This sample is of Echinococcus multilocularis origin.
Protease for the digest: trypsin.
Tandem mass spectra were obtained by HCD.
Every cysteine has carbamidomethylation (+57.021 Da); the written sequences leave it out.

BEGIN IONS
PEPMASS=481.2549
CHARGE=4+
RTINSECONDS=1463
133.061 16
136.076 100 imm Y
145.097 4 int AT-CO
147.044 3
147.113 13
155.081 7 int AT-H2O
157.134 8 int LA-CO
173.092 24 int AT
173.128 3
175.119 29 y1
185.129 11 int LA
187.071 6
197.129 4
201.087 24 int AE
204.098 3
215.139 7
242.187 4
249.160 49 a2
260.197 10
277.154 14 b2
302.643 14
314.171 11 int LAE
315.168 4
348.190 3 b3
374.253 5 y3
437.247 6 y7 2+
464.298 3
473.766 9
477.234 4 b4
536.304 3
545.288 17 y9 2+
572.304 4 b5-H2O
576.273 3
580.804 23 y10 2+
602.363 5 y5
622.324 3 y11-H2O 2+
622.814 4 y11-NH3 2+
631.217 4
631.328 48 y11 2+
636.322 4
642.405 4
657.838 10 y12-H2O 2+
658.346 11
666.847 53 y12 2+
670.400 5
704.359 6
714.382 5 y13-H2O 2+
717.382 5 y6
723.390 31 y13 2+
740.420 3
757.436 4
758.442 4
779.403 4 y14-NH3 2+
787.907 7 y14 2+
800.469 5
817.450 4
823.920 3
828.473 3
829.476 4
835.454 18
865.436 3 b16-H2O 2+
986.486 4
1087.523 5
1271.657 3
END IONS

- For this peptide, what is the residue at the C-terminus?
  Arginine, R.

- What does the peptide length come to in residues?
  17 residues long.

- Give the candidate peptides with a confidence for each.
  YLAEIATASERDEVAKR (99%)

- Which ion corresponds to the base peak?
  mz=136.076; ion=imm Y; description=the immonium ion of tyrosine

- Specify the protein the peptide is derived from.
  14-3-3 protein epsilon (EmuJ_000231300, A0A087W1V5), residues 135 to 151.